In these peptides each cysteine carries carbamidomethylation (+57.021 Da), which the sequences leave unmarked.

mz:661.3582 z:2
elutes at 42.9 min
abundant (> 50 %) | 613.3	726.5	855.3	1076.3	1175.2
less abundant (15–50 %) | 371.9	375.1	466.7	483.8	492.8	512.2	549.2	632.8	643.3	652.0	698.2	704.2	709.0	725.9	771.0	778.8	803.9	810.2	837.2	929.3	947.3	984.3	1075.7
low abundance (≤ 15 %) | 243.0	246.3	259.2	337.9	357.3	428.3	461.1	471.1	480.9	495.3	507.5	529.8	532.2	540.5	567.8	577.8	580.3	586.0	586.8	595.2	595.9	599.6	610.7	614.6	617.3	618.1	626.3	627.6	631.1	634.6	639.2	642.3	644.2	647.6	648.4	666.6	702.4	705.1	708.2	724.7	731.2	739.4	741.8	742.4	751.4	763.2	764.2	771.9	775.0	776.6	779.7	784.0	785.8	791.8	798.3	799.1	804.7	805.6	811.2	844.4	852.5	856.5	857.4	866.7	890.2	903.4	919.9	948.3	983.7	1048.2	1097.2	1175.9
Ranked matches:
1) (-17.03)-QIIEELTHEVK - 99%
PTMs: cyclisation to pyroglutamate on the N-terminus | Elemental formula: C59H96N14O20 | Monoisotopic mass: 1320.6925 Da | Error: +7.0 ppm | Protein: Polyribonucleotide nucleotidyltransferase (pnp, A0A2T5IRH4) | Location: 614-624 | Precursor neutral mass: 1320.702 Da
Assignments: y3 375.1; y4 512.2; y5 613.3; y6 726.5; y7 855.3; y7++ 428.3; y8 984.3; y8++ 492.8; y9++ 549.2; b3 337.9; b5 595.9; b6 709.0; b7 810.2; b8 947.3; b9 1076.3; b10 1175.2; y5-H2O 595.2; y6-H2O 708.2; y7-H2O 837.2; b8-H2O 929.3; prec-H2O++ 652.0; b7 iso1 811.2; y7 iso1 856.5; b8 iso1 948.3

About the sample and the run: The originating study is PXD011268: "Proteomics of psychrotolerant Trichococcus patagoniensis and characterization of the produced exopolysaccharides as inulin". The biological material was derived from Trichococcus patagoniensis. The sample: strain: DSM 18806T; material: cells; treatment: growth at 0 °C; extract: French press lysate, in-gel tryptic digest; fraction: gel slice b. Enzyme: trypsin. The instrument was LTQ Orbitrap, and the fragmentation method was CID. Fragments were measured at unit resolution, so match them within 0.5 m/z.